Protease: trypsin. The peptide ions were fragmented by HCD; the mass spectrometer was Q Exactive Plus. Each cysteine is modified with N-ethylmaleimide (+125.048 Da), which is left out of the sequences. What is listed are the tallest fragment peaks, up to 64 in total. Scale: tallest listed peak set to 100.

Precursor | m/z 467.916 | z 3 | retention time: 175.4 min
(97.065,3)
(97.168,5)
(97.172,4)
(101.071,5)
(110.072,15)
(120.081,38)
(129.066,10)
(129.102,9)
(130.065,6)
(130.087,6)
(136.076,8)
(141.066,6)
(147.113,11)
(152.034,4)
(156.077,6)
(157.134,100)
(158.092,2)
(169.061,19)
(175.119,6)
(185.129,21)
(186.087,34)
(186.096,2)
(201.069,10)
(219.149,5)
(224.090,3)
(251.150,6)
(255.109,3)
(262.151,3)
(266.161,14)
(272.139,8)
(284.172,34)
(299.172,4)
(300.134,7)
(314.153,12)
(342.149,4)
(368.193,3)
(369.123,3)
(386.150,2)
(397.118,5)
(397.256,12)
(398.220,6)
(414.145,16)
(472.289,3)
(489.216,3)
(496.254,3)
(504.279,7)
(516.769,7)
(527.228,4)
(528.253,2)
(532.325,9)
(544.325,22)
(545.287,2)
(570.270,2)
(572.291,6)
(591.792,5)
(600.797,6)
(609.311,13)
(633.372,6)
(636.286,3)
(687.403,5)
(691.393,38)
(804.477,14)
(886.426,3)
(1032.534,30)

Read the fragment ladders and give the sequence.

The neutral mass of the precursor (m/z 467.916, 3+) is 1400.726 Da.

We read the y series from the C-terminus, starting from water plus a proton (19.018):
y1 147.113: +128.095 = K
y2 284.172: +137.059 = H
y3 397.256: +113.084 = L/I
y4 544.325: +147.069 = F
y5 691.393: +147.068 = F
y6 804.477: +113.084 = L/I
y7 1032.534: +228.057 = C(+125.05)
Difference between MH+ and the last y ion: 369.20 = an unassigned stretch

That gives [gap 369.20]CLFFLHK; these steps do not settle the rest. Each L may be isoleucine.

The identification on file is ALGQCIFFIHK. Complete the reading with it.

369.20: ALGQ, 369.201 by calculation
Whole peptide: calculated 1400.727 Da, measured 1400.726.

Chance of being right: 0.99
What each peak is:
m/z 101.071: imm. Q
m/z 110.072: imm. H
m/z 120.081: imm. F
m/z 129.102: y1-H2O
m/z 130.087: y1-NH3
m/z 147.113: y1
m/z 157.134: a2
m/z 158.092: int. GQ-CO
m/z 185.129: b2
m/z 186.087: int. GQ
m/z 251.150: int. IH
m/z 266.161: y2-H2O
m/z 284.172: y2
m/z 299.172: int. LGQ
m/z 314.153: int. CI-CO
m/z 342.149: int. CI
m/z 397.256: y3
m/z 398.220: int. FIH
m/z 414.145: int. GQC
m/z 489.216: int. CIF
m/z 516.769: y7^2
m/z 527.228: int. LGQC
m/z 544.325: y4
m/z 545.287: int. FFIH
m/z 572.291: y8-NH3^2
m/z 600.797: y9-NH3^2
m/z 609.311: y9^2
m/z 636.286: int. CIFF
m/z 691.393: y5
m/z 804.477: y6
m/z 1032.534: y7